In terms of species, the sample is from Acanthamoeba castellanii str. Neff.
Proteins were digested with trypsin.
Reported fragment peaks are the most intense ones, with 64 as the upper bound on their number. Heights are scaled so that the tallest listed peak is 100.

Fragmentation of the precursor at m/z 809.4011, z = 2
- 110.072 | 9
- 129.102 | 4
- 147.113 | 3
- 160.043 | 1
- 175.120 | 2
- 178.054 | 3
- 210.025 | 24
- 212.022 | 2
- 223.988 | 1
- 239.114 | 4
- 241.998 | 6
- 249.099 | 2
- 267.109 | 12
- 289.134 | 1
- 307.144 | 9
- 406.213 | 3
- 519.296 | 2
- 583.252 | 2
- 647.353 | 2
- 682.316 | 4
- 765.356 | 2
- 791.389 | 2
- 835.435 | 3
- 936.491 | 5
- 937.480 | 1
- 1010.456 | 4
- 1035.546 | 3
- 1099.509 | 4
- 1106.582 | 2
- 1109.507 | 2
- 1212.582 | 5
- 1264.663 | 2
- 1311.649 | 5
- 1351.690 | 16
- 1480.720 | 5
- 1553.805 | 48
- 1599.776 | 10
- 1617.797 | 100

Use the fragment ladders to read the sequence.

Precursor: m/z 809.4011; charge: 2+; neutral mass: 1616.788 Da.

y ladder from the C-terminus, baseline water + proton = 19.018:
y1 147.113: +128.095 = K
y2 307.144: +160.031 = C(+57.02)
y3 406.213: +99.069 = V
y4 519.296: +113.083 = L/I
y? 647.353: +128.057 = a gap that could be Q, or A + G
y? 835.435: +188.082 = a gap that could be S + T
y? 936.491: +101.056 = T
y? 1035.546: +99.055 = V
y? 1106.582: +71.036 = A
y? 1264.663: +158.081 = a gap that could be A + S, or G + T
y? 1351.690: +87.027 = S
y? 1480.720: +129.030 = E
What remains between the final y ion and the whole peptide (MH+)? 137.07 = H

Start at 1.007 (a proton) and follow the b series from the N-terminus:
b2 267.109: +266.102 = a gap that could be E + H
b? 583.252: +316.143 = a gap that could be C(+57.02) + R
b? 682.316: +99.064 = V
b? 1099.509: +417.193 = a gap (residues unknown)
b? 1212.582: +113.073 = L/I
b? 1311.649: +99.067 = V
Spacing between the final b ion and MH+ minus water: 288.14 = a gap that could be C(+57.02) + K

That gives HES{158.081}AVT{188.082}{128.057}LVC(cam)K; these steps do not settle the rest. Each L may be isoleucine.

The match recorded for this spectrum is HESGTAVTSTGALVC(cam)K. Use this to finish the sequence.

- GT: calculated 158.069, observed 158.081
- ST: calculated 188.080, observed 188.082
- GA: calculated 128.059, observed 128.057
Calculated mass 1616.783 Da; observed 1616.788 Da.

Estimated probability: 0.99
Ions assigned:
147.11,y1
307.14,y2
406.21,y3
519.30,y4
647.35,y6
835.44,y8
936.49,y9
1035.55,y10
1106.58,y11
1264.66,y13
1351.69,y14
1480.72,y15
267.11,b2
583.25,b6
682.32,b7
1099.51,b12
1212.58,b13
1311.65,b14
129.10,y1-H2O
289.13,y2-H2O
249.10,b2-H2O
765.36,b8-H2O
1010.46,b11-H2O
239.11,a2
1617.80,precursor
110.07,imm. H